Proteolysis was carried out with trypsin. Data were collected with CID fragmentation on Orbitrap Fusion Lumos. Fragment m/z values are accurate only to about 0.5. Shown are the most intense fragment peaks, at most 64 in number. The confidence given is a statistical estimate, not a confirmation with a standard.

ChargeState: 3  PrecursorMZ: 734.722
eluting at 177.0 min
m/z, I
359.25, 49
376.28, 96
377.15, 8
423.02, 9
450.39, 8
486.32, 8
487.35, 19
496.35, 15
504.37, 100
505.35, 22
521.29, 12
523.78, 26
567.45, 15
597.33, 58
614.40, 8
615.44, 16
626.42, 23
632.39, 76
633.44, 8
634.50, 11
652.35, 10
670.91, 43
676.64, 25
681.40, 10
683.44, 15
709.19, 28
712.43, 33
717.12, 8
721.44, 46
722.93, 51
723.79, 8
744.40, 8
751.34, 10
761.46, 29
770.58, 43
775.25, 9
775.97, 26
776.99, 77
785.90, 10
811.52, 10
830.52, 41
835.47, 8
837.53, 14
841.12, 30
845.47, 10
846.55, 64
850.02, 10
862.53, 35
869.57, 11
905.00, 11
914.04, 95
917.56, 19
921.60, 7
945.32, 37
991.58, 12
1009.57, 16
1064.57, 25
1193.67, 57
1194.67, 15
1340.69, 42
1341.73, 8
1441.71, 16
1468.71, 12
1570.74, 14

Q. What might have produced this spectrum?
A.
1. (tmt)-EPGLGFSFEFTEQQK(tmt) 0.99

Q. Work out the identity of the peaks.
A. 504.37 = y2, 376.28 = y1, 914.04 = b14++, 776.99 = b12-H2O++, 632.39 = y3, 597.33 = b9++, 1193.67 = b9, 359.25 = b1, 721.44 = b11++, 670.91 = b10++, 1340.69 = b10, 830.52 = b6, 862.53 = y5, 712.43 = b11-H2O++, 841.12 = b13-H2O++, 761.46 = y4, 523.78 = b8-H2O++, 1064.57 = b8, 626.42 = b4, 505.35 = y2 isotope, 917.56 = b7, 487.35 = y2-NH3, 1441.71 = b11, 1009.57 = y6, 615.44 = y3-NH3, 683.44 = b5, 1194.67 = b9 isotope, 1570.74 = b12, 991.58 = y6-H2O, 634.50 = y8-H2O++, 905.00 = b14-H2O++, 785.90 = b12++, 845.47 = y12++ or y5-NH3, 850.02 = b13++, 450.39 = b7-H2O++, 377.15 = y1 isotope, 486.32 = y2-H2O, 744.40 = y4-NH3, 1341.73 = b10 isotope, 633.44 = y3 isotope, 614.40 = y3-H2O

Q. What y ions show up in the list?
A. y1, y2, y3, y4, y5 and y6.

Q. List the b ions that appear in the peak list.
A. b1, b4, b5, b6, b7, b8, b9, b10, b11, b12, b13 and b14.